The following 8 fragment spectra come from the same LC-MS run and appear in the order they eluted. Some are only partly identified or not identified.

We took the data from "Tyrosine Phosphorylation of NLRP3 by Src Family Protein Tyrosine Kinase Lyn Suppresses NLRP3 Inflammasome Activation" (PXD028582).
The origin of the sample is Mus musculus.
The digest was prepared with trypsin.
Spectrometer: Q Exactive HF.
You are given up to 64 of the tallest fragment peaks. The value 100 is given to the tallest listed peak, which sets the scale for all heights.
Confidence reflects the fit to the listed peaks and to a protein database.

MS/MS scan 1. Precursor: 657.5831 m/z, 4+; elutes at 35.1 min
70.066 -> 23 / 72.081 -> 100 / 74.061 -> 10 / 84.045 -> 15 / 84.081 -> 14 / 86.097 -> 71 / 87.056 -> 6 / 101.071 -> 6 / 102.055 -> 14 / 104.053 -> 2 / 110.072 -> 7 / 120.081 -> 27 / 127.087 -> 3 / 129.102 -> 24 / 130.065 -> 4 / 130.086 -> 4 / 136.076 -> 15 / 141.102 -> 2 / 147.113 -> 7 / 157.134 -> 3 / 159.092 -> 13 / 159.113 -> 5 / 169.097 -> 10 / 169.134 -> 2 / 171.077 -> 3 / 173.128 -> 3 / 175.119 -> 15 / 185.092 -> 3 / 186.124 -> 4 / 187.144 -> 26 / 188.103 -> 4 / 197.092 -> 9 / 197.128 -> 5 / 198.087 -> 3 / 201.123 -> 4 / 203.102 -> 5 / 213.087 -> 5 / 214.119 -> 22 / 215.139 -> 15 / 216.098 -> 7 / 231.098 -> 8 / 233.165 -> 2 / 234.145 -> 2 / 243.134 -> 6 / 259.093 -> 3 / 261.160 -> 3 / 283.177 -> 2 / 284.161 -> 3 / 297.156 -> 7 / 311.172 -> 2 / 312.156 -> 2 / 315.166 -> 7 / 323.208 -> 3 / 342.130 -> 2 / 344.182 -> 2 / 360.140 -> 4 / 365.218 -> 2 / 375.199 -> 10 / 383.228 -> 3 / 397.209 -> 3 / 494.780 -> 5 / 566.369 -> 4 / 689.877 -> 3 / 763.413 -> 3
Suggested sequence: VNTLETEEWFFKDITRKDAER, 90%
Molecular formula: C117H179N31O38 | Monoisotopic mass: 2626.3027 Da | Precursor error: +0.2 ppm | Explained intensity: 73% | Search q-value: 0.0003
Fragment annotation: 72.081 (imm(V)), 86.097 (imm(L/I)), 120.081 (imm(F)), 187.144 (internal-TL-CO), 214.119 (b2), 84.045 (imm(E-H2O)), 215.139 (internal-TL), 175.119 (y1), 102.055 (imm(E)), 84.081 (imm(K-NH3)), 159.092 (imm(W)), 74.061 (imm(T)), 375.199 (y3), 197.092 (b2-NH3), 231.098 (internal-ET), 297.156 (b3-H2O), 216.098 (internal-NT), 315.166 (b3), 87.056 (imm(N)), 243.134 (internal-LE), 197.128 (internal-TL-H2O), 203.102 (internal-ET-CO), 494.780 (y8 2+), 213.087 (internal-ET-H2O), 360.140 (internal-ETE), 188.103 (y3 2+), 186.124 (a2), 198.087 (internal-NT-H2O), 689.877 (y11 2+), 259.093 (internal-EE), 763.413 (y12 2+), 344.182 (internal-TLE), 342.130 (internal-ETE-H2O)

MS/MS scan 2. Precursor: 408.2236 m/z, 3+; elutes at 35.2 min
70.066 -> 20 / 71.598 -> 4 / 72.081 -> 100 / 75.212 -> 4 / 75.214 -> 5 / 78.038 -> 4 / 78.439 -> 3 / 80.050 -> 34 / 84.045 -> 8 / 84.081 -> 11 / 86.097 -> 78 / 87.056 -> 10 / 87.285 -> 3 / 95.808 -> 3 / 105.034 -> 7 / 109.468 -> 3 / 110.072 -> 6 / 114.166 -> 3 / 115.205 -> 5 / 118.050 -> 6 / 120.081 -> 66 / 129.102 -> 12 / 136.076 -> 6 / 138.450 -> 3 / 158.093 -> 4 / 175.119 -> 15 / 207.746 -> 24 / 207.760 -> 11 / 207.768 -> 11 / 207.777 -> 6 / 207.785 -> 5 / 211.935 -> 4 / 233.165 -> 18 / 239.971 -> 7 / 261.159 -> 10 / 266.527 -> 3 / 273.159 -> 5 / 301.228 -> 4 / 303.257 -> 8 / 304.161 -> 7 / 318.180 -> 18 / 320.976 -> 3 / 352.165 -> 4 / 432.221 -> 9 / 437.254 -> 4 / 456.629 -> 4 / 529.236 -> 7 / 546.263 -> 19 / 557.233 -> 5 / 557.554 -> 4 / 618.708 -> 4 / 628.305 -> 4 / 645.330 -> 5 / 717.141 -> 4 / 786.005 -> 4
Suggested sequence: FLFGLVNQER, 99%
Molecular formula: C57H87N15O15 | Monoisotopic mass: 1221.6506 Da | Precursor error: -1.3 ppm | Explained intensity: 58% | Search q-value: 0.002
Fragment annotation: 72.081 (imm(V)), 86.097 (imm(L/I)), 120.081 (imm(F)), 546.263 (y4), 318.180 (internal-LFG), 233.165 (a2), 175.119 (y1), 87.056 (imm(N)), 261.159 (b2), 432.221 (y3), 84.045 (imm(E-H2O)), 304.161 (y2), 529.236 (y4-NH3), 645.330 (y5), 628.305 (y5-NH3), 158.093 (y1-NH3)

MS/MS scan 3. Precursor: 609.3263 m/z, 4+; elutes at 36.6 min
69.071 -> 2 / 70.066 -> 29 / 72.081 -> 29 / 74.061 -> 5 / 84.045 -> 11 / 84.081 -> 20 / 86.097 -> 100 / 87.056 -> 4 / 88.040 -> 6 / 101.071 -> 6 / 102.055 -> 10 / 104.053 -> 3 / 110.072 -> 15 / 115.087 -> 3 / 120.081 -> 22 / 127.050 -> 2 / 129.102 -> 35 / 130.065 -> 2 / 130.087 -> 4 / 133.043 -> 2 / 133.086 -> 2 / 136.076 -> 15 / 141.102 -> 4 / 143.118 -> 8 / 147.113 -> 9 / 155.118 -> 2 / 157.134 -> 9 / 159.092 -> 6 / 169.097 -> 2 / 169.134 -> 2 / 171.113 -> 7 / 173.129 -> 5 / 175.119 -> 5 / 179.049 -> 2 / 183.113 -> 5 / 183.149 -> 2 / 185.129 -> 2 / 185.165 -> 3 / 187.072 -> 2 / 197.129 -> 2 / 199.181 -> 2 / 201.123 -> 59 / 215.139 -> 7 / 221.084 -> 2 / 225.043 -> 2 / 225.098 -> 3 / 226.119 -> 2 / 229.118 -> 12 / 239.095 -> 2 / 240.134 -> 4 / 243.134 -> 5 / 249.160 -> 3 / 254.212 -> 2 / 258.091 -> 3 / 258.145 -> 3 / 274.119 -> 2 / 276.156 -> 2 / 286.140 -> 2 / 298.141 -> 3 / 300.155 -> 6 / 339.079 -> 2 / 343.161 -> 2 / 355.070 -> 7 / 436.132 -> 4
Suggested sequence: DLEGLSQRLEEKVAAYDKLEK, 60%; something else, 40%
Fragment annotation: 86.097 (imm(L/I)), 201.123 (a2), 129.102 (y1-H2O), 72.081 (imm(V)), 84.081 (imm(K-NH3)), 136.076 (imm(Y)), 229.118 (b2), 84.045 (imm(E-H2O)), 102.055 (imm(E)), 147.113 (y1), 143.118 (internal-GL-CO), 171.113 (internal-GL), 215.139 (internal-LE-CO), 300.155 (internal-LEG), 88.040 (a1), 101.071 (imm(Q)), 74.061 (y1 2+), 243.134 (internal-LE), 130.087 (y1-NH3), 258.145 (y2-H2O), 187.072 (internal-EG), 276.156 (y2)

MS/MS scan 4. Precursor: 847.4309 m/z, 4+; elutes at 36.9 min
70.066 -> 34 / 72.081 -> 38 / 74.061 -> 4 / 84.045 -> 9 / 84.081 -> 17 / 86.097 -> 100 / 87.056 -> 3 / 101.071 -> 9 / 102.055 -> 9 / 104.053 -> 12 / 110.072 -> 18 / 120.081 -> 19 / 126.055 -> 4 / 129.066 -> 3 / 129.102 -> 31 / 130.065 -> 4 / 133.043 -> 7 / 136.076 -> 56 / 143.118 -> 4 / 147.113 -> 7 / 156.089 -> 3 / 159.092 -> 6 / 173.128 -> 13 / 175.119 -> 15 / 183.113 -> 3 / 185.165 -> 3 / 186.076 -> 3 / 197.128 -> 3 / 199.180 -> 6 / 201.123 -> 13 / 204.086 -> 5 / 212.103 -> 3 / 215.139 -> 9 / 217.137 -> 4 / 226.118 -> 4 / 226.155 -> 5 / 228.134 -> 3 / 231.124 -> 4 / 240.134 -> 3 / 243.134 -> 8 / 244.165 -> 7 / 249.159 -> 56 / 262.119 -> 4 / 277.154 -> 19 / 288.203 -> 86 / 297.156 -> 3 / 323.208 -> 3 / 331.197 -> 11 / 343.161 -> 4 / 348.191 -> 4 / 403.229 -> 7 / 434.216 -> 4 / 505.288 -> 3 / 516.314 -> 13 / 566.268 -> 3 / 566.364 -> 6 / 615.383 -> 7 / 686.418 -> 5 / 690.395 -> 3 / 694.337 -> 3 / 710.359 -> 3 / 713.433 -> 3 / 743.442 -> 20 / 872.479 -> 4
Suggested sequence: YIADKHNMLGGC[+57.0215]PKERAEISMLEGAVLDIR, 90%
Molecular formula: C145H240N42O45S3 | Monoisotopic mass: 3385.6945 Da | Precursor error: +0.0 ppm | Explained intensity: 77% | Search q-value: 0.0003
Fragment annotation: 86.097 (imm(L/I)), 288.203 (y2), 249.159 (a2), 136.076 (imm(Y)), 72.081 (imm(V)), 70.066 (imm(P)), 743.442 (y7), 277.154 (b2), 110.072 (imm(H)), 84.081 (imm(K-NH3)), 175.119 (y1), 201.123 (internal-IS), 516.314 (y4), 173.128 (internal-IS-CO), 104.053 (imm(M)), 102.055 (imm(E)), 215.139 (internal-EI-CO), 84.045 (imm(E-H2O)), 101.071 (internal-GA-CO), 243.134 (internal-EI), 615.383 (y5), 403.229 (y3), 133.043 (imm(C(cam))), 686.418 (y6), 226.155 (internal-PK), 872.479 (y8), 348.191 (b3), 183.113 (internal-IS-H2O), 710.359 (b6-H2O), 228.134 (internal-LGG), 129.066 (internal-GA), 87.056 (imm(N))

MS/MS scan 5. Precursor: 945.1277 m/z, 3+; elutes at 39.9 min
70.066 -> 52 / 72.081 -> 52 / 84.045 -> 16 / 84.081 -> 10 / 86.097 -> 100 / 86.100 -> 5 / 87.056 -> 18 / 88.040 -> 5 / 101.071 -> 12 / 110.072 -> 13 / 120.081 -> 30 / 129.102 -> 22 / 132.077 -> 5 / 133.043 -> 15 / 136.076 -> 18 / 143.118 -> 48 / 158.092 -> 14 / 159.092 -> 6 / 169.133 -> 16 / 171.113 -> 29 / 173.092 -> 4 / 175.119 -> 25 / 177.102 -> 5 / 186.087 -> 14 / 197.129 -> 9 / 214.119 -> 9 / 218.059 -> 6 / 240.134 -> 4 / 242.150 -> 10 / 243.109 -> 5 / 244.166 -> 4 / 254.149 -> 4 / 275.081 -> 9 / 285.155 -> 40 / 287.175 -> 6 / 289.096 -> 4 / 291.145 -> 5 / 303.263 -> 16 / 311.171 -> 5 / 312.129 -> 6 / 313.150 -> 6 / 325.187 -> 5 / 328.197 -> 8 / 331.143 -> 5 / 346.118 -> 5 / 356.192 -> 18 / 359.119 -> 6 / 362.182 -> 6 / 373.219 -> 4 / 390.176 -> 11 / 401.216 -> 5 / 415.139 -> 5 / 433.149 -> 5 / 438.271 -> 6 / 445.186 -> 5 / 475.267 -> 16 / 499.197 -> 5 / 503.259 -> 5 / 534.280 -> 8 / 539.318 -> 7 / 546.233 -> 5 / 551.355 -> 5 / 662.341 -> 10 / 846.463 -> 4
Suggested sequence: AVNAC[+57.0215]GINC[+57.0215]SALLQDDITAAIQC[+57.0215]AKR, 90%
Molecular formula: C115H197N37O40S3 | Monoisotopic mass: 2832.3681 Da | Precursor error: -2.4 ppm | Explained intensity: 62% | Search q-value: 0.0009
Fragment annotation: 86.097 (imm(L/I)), 72.081 (imm(V)), 143.118 (a2), 285.155 (b3), 171.113 (b2), 175.119 (y1), 356.192 (b4), 87.056 (imm(N)), 84.045 (imm(Q-NH3)), 133.043 (imm(C(cam))), 186.087 (internal-NA), 158.092 (y1-NH3), 101.071 (imm(Q)), 662.341 (y5), 84.081 (imm(K-NH3)), 242.150 (internal-LQ), 275.081 (internal-NC[+57.0215]), 214.119 (internal-VN), 534.280 (y4), 328.197 (a4), 359.119 (internal-QDD), 218.059 (internal-C[+57.0215]G), 346.118 (internal-NAC[+57.0215]), 499.197 (b5-NH3), 331.143 (internal-C[+57.0215]GI), 445.186 (internal-VNAC[+57.0215]), 88.040 (imm(D)), 433.149 (internal-NC[+57.0215]SA), 846.463 (y7), 289.096 (internal-QC[+57.0215]), 173.092 (internal-TA)

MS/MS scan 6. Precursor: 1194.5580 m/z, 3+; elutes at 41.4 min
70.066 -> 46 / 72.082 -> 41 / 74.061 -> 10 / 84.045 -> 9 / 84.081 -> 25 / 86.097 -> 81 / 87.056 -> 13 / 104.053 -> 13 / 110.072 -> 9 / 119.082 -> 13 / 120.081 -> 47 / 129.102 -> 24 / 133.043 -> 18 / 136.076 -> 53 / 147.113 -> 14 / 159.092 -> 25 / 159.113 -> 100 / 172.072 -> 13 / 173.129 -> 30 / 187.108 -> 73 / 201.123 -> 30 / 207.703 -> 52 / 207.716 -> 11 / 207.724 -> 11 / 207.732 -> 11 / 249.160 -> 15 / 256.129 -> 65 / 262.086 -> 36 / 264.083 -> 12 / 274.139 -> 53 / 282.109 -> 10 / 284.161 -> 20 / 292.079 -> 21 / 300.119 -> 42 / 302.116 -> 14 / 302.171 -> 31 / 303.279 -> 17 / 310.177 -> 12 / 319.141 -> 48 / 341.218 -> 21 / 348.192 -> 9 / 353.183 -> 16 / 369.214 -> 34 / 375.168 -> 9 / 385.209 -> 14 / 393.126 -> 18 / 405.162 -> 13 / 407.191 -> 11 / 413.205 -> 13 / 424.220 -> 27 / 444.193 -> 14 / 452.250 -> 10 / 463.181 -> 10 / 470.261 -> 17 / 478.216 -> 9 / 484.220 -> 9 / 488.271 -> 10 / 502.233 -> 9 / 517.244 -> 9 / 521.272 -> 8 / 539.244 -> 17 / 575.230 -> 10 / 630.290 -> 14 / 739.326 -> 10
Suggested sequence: SVSLTC[+57.0215]MINGFYPSDISVEWEKNGKAEDNYK, 90%
Molecular formula: C157H237N39O53S2 | Monoisotopic mass: 3580.6490 Da | Precursor error: +0.9 ppm | Explained intensity: 81% | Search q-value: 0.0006
Fragment annotation: 159.113 (a2), 86.097 (imm(L/I)), 187.108 (b2), 256.129 (b3-H2O), 136.076 (imm(Y)), 274.139 (b3), 319.141 (internal-NGF), 120.081 (imm(F)), 70.066 (imm(P)), 300.119 (internal-PSD), 72.082 (imm(V)), 262.086 (internal-TC[+57.0215]), 369.214 (b4-H2O), 302.171 (internal-SLT), 201.123 (internal-SL), 173.129 (internal-SL-CO), 424.220 (y3), 159.092 (imm(W)), 84.081 (imm(K-NH3)), 129.102 (y1-H2O), 292.079 (internal-C[+57.0215]M), 284.161 (internal-SLT-H2O), 393.126 (internal-TC[+57.0215]M), 133.043 (imm(C(cam))), 539.244 (y4), 470.261 (b5-H2O), 630.290 (b6-H2O), 147.113 (y1), 405.162 (internal-C[+57.0215]MI), 104.053 (imm(M)), 172.072 (internal-NG), 413.205 (internal-PSDI), 87.056 (imm(N)), 264.083 (internal-C[+57.0215]M-CO), 310.177 (y2), 407.191 (y3-NH3), 488.271 (b5), 739.326 (y6), 74.061 (y1 2+), 463.181 (internal-YPSD), 282.109 (internal-PSD-H2O), 502.233 (internal-SVEW), 375.168 (internal-LTC[+57.0215]), 84.045 (imm(E-H2O))

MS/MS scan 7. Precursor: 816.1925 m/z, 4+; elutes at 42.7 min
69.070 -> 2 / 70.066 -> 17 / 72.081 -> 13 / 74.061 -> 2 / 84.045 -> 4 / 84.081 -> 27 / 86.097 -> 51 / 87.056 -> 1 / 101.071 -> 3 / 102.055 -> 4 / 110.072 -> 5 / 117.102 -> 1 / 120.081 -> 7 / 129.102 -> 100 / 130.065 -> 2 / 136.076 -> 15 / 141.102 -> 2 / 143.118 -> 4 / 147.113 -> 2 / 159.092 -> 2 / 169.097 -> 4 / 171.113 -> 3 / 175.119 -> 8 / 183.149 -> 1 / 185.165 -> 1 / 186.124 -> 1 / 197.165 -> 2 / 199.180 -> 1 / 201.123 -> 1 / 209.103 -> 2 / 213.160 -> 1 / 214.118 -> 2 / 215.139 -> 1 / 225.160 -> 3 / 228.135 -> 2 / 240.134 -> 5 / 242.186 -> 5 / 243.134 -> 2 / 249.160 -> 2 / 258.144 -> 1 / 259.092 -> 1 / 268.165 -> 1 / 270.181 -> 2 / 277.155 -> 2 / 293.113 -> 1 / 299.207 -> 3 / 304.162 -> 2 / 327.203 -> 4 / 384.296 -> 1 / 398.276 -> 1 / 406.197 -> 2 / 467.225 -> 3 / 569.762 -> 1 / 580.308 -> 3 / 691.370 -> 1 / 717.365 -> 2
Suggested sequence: IKGLVQPTRLLLEYLEEKYEEHLYER, 90%
Molecular formula: C150H237N37O44 | Monoisotopic mass: 3260.7445 Da | Precursor error: -1.1 ppm | Explained intensity: 52% | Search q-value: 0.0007
Fragment annotation: 86.097 (imm(L/I)), 84.081 (imm(K-NH3)), 70.066 (imm(P)), 136.076 (imm(Y)), 72.081 (imm(V)), 175.119 (y1), 242.186 (b2), 110.072 (imm(H)), 84.045 (imm(E-H2O)), 102.055 (imm(E)), 101.071 (imm(Q)), 467.225 (y3), 225.160 (b2-NH3), 580.308 (y4), 299.207 (b3), 141.102 (b3-H2O 2+), 717.365 (y5), 270.181 (internal-GLV), 304.162 (y2), 74.061 (imm(T)), 406.197 (internal-LEY), 569.762 (y8 2+), 398.276 (internal-KGLV)

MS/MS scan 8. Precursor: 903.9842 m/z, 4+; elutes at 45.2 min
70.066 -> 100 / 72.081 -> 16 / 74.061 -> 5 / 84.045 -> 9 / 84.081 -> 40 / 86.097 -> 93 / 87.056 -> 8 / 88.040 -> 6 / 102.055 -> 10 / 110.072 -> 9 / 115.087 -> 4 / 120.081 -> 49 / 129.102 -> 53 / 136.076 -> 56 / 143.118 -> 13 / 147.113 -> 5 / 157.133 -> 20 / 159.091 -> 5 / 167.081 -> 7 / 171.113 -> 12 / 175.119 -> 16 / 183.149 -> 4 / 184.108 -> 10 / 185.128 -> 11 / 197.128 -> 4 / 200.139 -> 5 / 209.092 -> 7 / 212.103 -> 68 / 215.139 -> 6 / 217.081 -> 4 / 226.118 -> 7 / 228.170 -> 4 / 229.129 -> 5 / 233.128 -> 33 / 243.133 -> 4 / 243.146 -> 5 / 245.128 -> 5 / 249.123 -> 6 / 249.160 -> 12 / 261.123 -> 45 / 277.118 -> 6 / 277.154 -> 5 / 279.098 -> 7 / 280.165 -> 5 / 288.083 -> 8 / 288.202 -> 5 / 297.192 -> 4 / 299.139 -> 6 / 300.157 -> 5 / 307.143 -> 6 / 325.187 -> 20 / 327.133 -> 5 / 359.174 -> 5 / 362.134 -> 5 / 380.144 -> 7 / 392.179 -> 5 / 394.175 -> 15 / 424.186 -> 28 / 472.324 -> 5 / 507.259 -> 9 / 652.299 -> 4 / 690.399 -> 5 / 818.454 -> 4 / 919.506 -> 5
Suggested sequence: NKKFELGLEFPNLPYYIDGDVKLTQSMAIIR, 60%; something else, 40%
Fragment annotation: 70.066 (imm(P)), 86.097 (imm(L/I)), 136.076 (imm(Y)), 120.081 (imm(F)), 84.081 (imm(K-NH3)), 424.186 (internal-PYY), 325.187 (internal-PNL), 175.119 (y1), 72.081 (imm(V)), 102.055 (imm(E)), 84.045 (imm(E-H2O)), 87.056 (a1), 288.083 (internal-DGD), 226.118 (b2-NH3), 88.040 (imm(D)), 288.202 (y2), 690.399 (y6), 919.506 (y8), 74.061 (imm(T)), 300.157 (internal-ELG), 243.146 (b2), 359.174 (internal-FPN), 392.179 (internal-YID), 472.324 (y4), 818.454 (y7), 652.299 (internal-PYYID)